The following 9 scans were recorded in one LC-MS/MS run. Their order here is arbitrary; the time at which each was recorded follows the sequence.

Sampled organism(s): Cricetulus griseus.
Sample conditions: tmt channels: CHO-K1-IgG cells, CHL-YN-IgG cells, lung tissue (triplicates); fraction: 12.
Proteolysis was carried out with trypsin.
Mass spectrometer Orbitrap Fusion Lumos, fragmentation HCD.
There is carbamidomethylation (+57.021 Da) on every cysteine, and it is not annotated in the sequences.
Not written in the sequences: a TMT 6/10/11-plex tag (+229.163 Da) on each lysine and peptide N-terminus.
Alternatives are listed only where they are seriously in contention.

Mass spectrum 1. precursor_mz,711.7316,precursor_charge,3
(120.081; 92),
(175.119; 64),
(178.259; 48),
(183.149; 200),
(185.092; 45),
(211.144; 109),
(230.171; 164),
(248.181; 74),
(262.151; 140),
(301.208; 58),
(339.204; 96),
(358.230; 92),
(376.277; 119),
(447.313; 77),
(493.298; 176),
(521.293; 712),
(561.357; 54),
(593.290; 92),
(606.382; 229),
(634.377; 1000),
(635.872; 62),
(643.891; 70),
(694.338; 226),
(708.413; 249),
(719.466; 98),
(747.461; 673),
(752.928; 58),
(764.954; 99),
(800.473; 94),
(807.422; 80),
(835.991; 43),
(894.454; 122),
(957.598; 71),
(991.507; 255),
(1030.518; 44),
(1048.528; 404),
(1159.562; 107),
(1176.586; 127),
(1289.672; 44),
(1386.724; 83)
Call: AGYIIPLQGPSLTTTESR (confident, 99%)
Annotation:
ion	m/z
y1	175.119
IP-CO internal	183.149
PS internal	185.092
IP internal	211.144
tag ion	230.171
y2	262.151
b1	301.208
PLQ internal	339.204
b2	358.230
a3	493.298
b3	521.293
y5	593.290
a4	606.382
b4	634.377
y6	694.338
a5	719.466
b5	747.461
y7	807.422
y8	894.454
b7	957.598
y9	991.507
y10-H2O	1030.518
y10	1048.528
y11-NH3	1159.562
y11	1176.586
y12	1289.672
y13	1386.724
RT: 63.5 min

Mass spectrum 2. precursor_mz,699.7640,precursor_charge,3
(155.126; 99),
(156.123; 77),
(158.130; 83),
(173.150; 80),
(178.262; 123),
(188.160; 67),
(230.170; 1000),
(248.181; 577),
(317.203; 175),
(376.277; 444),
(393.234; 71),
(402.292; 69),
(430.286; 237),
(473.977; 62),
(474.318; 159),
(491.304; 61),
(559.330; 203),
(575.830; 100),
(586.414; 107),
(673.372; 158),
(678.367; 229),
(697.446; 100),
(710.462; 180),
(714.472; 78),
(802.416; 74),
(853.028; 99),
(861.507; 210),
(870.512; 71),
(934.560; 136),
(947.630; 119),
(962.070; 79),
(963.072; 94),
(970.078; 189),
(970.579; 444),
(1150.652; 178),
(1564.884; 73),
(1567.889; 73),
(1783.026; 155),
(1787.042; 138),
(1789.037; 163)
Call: YGIDKDKVDK (confident, 99%)
Annotation:
ion	m/z
tag ion	230.170
y1	376.277
b1	393.234
y4++	474.318
y2	491.304
b6++	575.830
b4	678.367
y6++	710.462
y9++	853.028
b9++	861.507
y4	947.630
b6	1150.652
RT: 43.4 min

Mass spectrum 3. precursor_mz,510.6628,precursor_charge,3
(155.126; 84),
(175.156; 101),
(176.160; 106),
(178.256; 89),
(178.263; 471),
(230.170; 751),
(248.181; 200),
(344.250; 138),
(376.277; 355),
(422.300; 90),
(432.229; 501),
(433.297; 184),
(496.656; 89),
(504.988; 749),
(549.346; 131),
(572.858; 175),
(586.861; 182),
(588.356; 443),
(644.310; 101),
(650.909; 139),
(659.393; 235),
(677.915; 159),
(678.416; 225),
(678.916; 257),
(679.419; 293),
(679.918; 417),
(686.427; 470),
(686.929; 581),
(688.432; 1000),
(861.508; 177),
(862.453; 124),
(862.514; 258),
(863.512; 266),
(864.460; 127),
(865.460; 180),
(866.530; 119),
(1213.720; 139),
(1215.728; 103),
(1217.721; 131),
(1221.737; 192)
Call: RGAKPEGK (confident, 99%)
Annotation:
ion	m/z
tag ion	230.170
y1	376.277
y2	433.297
parent-NH3+++	504.988
b6++	549.346
y7++	572.858
y4	659.393
RT: 20.9 min

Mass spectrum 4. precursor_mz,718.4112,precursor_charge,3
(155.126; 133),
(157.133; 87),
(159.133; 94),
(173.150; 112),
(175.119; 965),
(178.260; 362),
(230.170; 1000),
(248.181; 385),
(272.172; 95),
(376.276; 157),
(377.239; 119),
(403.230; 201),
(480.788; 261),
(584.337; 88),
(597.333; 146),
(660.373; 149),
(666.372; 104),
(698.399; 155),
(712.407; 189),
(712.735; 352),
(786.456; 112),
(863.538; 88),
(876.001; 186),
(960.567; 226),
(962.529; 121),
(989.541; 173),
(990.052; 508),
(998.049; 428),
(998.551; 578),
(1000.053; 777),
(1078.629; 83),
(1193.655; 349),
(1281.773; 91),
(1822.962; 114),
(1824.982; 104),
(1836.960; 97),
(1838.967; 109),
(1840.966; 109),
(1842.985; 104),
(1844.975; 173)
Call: FKETNDKAELDR (confident, 99%)
Annotation:
ion	m/z
y1	175.119
tag ion	230.170
b1	377.239
y3	403.230
y6++	480.788
b6++	597.333
parent-H2O+++	712.407
parent-NH3+++	712.735
b3	863.538
b9++	876.001
y6	960.567
b11++	990.052
b5	1078.629
b6	1193.655
RT: 40.3 min

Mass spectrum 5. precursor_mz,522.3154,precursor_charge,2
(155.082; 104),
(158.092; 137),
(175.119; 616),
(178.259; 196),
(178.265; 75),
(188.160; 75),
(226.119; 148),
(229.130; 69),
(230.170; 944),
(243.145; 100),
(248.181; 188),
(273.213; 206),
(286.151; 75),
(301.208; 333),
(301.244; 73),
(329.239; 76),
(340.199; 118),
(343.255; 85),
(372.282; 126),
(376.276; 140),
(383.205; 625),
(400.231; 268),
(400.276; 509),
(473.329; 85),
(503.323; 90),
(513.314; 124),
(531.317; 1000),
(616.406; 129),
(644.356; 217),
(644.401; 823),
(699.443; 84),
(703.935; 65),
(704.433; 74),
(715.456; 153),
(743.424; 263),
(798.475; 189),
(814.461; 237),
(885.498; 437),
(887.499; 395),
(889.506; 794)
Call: AVMLPGAR (confident, 99%)
Annotation:
ion	m/z
PG internal	155.082
y1-NH3	158.092
y1	175.119
PGA internal	226.119
y2-NH3	229.130
tag ion	230.170
a1	273.213
y3-NH3	286.151
b1	301.208
a2	372.282
y4-NH3	383.205
y4	400.231
b2	400.276
a3	503.323
y5	513.314
b3	531.317
a4	616.406
y6	644.356
b4	644.401
y7	743.424
b6	798.475
RT: 46.6 min

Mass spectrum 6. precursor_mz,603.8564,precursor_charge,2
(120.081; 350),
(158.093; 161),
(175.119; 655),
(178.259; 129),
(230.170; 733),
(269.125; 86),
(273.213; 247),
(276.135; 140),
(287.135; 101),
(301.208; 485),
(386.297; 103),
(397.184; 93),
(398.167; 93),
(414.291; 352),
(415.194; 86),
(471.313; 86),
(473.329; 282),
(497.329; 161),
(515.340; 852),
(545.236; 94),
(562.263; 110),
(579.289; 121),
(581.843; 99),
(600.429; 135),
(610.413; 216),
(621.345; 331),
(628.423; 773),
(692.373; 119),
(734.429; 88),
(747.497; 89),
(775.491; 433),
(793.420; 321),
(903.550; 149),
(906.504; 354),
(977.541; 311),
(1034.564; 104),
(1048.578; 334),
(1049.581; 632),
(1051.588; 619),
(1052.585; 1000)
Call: AITIFQER (confident, 99%)
Annotation:
ion	m/z
imm F	120.081
y1-NH3	158.093
y1	175.119
tag ion	230.170
a1	273.213
FQ internal	276.135
y2-NH3	287.135
b1	301.208
a2	386.297
b2	414.291
y3-NH3	415.194
b3-H2O	497.329
b3	515.340
y4-NH3	562.263
y4	579.289
a4	600.429
b4-H2O	610.413
b4	628.423
y5	692.373
a5	747.497
b5	775.491
y6	793.420
b6	903.550
y7	906.504
RT: 57.8 min

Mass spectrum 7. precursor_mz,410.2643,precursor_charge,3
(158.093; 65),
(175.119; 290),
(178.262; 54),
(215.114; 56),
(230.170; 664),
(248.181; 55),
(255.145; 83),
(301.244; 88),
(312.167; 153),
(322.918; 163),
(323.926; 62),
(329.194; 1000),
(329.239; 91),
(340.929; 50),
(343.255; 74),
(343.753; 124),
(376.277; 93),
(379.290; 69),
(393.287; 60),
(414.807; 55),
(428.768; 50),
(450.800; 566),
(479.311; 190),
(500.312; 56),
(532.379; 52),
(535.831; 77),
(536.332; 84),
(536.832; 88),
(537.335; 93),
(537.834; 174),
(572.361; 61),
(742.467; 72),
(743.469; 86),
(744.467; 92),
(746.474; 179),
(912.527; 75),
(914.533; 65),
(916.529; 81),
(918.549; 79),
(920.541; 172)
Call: VKVDGPR (confident, 99%)
Annotation:
ion	m/z
y1-NH3	158.093
y1	175.119
tag ion	230.170
y2-NH3	255.145
a1	301.244
y3-NH3	312.167
y3	329.194
b1	329.239
b2++	343.753
b3++	393.287
b4++	450.800
b5++	479.311
KVD internal	572.361
RT: 29.0 min

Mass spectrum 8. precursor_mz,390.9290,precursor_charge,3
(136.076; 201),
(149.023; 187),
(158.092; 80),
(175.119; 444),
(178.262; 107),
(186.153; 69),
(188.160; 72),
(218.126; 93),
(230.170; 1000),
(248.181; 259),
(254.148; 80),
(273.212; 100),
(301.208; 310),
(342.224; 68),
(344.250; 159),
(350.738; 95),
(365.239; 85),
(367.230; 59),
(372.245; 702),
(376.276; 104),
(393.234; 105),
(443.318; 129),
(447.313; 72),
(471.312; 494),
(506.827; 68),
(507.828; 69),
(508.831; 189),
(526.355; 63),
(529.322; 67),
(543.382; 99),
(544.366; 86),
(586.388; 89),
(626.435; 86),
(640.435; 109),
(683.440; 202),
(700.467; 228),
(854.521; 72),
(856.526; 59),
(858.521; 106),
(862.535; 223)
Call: AAVPAKR (fairly confident, 95%)
Annotation:
ion	m/z
y1-NH3	158.092
y1	175.119
tag ion	230.170
a1	273.212
b1	301.208
y4-NH3++	342.224
a2	344.250
y4++	350.738
b2	372.245
a3	443.318
b3	471.312
PAK internal	526.355
y3-NH3	586.388
y4-NH3	683.440
y4	700.467
RT: 25.2 min

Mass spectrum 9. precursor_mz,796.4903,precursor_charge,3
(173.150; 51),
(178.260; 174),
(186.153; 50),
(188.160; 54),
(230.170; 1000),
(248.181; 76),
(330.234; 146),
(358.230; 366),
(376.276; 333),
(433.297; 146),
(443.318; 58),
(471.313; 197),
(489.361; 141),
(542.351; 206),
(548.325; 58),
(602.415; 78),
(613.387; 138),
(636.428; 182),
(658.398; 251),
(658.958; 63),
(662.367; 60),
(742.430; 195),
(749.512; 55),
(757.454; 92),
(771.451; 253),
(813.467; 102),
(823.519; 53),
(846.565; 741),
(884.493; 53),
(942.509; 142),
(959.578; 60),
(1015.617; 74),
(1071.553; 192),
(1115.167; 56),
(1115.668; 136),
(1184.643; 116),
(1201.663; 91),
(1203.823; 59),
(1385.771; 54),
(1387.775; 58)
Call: QLAAEAEELKPLFLK (confident, 99%)
Annotation:
ion	m/z
tag ion	230.170
a1	330.234
b1	358.230
y1	376.276
a2	443.318
b2	471.313
y2	489.361
b3	542.351
y6++	602.415
b4	613.387
y3	636.428
y7++	658.958
b5	742.430
y4	749.512
b10++	771.451
b6	813.467
y10++	823.519
y5	846.565
b7	942.509
y14++	1015.617
b8	1071.553
b9	1184.643
y6	1203.823
RT: 72.6 min